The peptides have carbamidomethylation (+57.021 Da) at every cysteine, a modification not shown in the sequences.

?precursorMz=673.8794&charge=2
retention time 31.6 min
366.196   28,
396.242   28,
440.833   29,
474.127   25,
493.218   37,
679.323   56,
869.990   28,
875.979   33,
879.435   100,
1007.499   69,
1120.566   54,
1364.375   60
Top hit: ILIQTVSVSGCR[+14.0157]
Confidence: 0.40
Also possible: nothing close
Observed mass: 1345.744 Da
Fragment assignments: y8 (879.435); y9 (1007.499); y6 (679.323); y10 (1120.566); y4 (493.218)

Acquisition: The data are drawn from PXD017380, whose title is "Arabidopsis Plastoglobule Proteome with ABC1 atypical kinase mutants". The sample was taken from Arabidopsis thaliana. Experimental condition: strain: Col-0; time: 2.5 weeks growth; medium: soil, 16 hour photoperiod. Protease: trypsin. Instrument | Q Exactive.